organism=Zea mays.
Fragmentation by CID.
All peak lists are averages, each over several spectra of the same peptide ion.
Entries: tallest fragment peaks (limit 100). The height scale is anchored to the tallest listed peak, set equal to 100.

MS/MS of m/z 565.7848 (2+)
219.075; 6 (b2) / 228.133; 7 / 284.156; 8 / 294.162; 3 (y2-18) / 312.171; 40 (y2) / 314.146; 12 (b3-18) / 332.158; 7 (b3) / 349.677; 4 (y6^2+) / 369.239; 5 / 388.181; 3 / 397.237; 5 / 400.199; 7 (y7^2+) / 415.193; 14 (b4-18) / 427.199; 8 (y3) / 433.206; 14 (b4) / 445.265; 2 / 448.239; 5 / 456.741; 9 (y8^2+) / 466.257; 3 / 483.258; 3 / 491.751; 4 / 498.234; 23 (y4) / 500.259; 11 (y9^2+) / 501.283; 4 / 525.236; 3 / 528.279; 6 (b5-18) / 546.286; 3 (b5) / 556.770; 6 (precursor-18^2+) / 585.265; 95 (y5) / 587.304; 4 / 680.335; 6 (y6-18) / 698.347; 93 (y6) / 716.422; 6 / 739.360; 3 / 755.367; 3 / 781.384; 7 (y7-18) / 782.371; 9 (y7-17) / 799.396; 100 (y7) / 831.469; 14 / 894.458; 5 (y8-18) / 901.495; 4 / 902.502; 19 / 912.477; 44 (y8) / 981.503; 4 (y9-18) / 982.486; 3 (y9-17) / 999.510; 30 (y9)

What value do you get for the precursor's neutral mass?
The neutral mass is 1129.555 Da, from (m/z − 1.00728) × 2.

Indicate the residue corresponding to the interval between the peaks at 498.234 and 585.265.
The residue matching the gap of 87.031 is serine (S), residue mass 87.032.

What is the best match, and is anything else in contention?
MSLTLSADHR, secure